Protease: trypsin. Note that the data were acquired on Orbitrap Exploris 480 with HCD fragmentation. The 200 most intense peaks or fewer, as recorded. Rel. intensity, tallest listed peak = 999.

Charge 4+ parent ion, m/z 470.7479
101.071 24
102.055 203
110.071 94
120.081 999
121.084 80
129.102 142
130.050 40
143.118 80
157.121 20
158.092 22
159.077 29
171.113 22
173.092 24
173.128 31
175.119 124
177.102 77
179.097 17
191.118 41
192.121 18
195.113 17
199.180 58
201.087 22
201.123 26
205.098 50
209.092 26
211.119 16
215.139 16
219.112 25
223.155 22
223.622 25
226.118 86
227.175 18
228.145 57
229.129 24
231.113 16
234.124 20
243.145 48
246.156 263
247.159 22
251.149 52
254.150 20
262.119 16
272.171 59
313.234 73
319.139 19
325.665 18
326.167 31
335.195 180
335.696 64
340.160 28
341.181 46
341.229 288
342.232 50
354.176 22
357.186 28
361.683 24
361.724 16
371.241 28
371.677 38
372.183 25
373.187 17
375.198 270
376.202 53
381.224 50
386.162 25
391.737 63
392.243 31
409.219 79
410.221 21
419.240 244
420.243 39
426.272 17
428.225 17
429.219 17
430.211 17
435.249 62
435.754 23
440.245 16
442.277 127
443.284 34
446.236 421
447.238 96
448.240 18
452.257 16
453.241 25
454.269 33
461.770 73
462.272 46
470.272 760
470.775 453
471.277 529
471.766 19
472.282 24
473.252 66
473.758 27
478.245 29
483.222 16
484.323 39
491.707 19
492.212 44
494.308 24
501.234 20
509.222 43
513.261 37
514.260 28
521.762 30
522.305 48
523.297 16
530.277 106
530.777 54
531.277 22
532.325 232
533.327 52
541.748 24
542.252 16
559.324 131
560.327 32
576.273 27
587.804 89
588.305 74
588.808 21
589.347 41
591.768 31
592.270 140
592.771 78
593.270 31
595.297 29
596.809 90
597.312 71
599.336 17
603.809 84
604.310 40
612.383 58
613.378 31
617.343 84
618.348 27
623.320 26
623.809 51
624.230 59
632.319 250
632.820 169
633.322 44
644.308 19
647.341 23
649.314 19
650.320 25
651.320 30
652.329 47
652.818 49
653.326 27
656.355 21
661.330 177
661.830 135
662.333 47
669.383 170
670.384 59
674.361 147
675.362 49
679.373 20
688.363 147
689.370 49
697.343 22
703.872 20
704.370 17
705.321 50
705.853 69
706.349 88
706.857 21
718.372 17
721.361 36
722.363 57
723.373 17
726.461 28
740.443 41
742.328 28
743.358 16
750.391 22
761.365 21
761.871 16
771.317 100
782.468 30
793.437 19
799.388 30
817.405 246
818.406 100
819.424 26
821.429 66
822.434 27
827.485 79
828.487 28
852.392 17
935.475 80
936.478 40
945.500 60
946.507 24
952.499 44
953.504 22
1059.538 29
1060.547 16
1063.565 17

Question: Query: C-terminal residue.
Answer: R = arginine.

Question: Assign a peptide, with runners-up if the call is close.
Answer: RAIEFGFNKEELAEAR
How sure: 99%

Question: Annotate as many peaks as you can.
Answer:
* 175.119 = y1+
* 246.156 = y2+
* 375.198 = y3+
* 446.236 = y4+
* 223.622 = y4++
* 559.324 = y5+
* 688.363 = y6+
* 817.405 = y7+
* 945.500 = y8+
* 473.252 = y8++
* 1059.538 = y9+
* 530.277 = y9++
* 603.809 = y10++
* 632.319 = y11++
* 705.853 = y12++
* 228.145 = b2+
* 341.229 = b3+
* 617.343 = b5+
* 674.361 = b6+
* 821.429 = b7+
* 935.475 = b8+
* 1063.565 = b9+
* 596.809 = b10++
* 661.330 = b11++
* 158.092 = y1-NH3+
* 229.129 = y2-NH3+
* 357.186 = y3-H2O+
* 179.097 = y3-H2O++
* 428.225 = y4-H2O+
* 799.388 = y7-H2O+
* 521.762 = y9-NH3++
* 595.297 = y10-NH3++
* 623.320 = y11-H2O++
* 623.809 = y11-NH3++
* 697.343 = y12-NH3++
* 761.365 = y13-H2O++
* 211.119 = b2-NH3+
* 452.257 = b4-H2O+
* 453.241 = b4-NH3+
* 599.336 = b5-H2O+
* 656.355 = b6-H2O+
* 587.804 = b10-H2O++
* 652.329 = b11-H2O++
* 652.818 = b11-NH3++
* 313.234 = a3+
* 589.347 = a5+
* 793.437 = a7+
* 173.092 = internal AE-CO
* 177.102 = internal FG-CO
* 201.087 = internal AE
* 205.098 = internal FG
* 234.124 = internal FN-CO
* 243.145 = internal NK
* 262.119 = internal FN
* 319.139 = internal GFN
* 447.238 = internal GFNK
* 501.234 = internal NKEE
* 102.055 = imm E
* 120.081 = imm F
* 121.084 = imm F iso1
* 247.159 = y2+ iso1
* 342.232 = b3+ iso1
* 376.202 = y3+ iso1
* 448.240 = internal GFNK iso1
* 473.758 = y8++ iso1
* 530.777 = y9++ iso1
* 531.277 = y9++ iso2
* 560.327 = y5+ iso1
* 588.305 = b10-H2O++ iso1
* 588.808 = b10-H2O++ iso2
* 597.312 = b10++ iso1
* 604.310 = y10++ iso1
* 618.348 = b5+ iso1
* 632.820 = y11++ iso1
* 633.322 = y11++ iso2
* 661.830 = b11++ iso1
* 662.333 = b11++ iso2
* 675.362 = b6+ iso1
* 689.370 = y6+ iso1
* 706.349 = y12++ iso1
* 706.857 = y12++ iso2
* 761.871 = y13-H2O++ iso1
* 818.406 = y7+ iso1
* 822.434 = b7+ iso1
* 936.478 = b8+ iso1
* 946.507 = y8+ iso1
* 1060.547 = y9+ iso1